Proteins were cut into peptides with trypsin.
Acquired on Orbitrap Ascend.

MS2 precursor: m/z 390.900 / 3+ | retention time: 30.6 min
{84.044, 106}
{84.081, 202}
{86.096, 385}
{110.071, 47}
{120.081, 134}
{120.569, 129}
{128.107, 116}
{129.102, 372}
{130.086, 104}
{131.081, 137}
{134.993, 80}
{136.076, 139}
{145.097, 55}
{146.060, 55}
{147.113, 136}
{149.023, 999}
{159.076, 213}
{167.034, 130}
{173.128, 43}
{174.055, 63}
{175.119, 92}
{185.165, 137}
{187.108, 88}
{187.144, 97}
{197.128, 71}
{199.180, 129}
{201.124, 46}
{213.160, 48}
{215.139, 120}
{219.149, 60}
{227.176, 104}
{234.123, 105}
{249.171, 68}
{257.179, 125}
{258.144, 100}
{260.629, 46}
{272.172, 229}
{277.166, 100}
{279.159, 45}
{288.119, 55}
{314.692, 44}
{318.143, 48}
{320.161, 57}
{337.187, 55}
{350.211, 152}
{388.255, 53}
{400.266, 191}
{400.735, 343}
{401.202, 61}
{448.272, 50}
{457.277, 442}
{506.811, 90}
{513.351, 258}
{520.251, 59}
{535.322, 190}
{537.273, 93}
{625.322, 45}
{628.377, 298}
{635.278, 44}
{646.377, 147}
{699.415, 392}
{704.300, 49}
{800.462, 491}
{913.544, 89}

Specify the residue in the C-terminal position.
It is arginine (R).

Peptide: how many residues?
11 residues.

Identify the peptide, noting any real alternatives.
TGVLTADIKPR
Posterior probability: 0.99
Runners-up: none close

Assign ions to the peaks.
K-17 immonium = 84.08, L/I immonium = 86.10, a2 = 131.08, b2 = 159.08, y1 = 175.12, int VL-28 = 185.17, int LT-28 = 187.14, int LT-18 = 197.13, int VL = 213.16, int LT = 215.14, y4^2 = 257.18, b3 = 258.14, y2 = 272.17, int TAD = 288.12, y5^2 = 314.69, y6^2 = 350.21, y3 = 400.27, y7^2 = 400.74, int LTAD = 401.20, y8-18^2 = 448.27, y8^2 = 457.28, y9^2 = 506.81, y4 = 513.35, y10^2 = 535.32, y5 = 628.38, y6 = 699.42, y7 = 800.46, y8 = 913.54

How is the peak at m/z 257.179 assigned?
m/z 257.179: y4^2, the last 4 residues (IKPR), charge 2+.

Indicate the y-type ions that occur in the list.
y1, y2, y3, y4, y5, y6, y7, y8, y9 and y10.

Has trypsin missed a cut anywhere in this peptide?
Zero missed sites.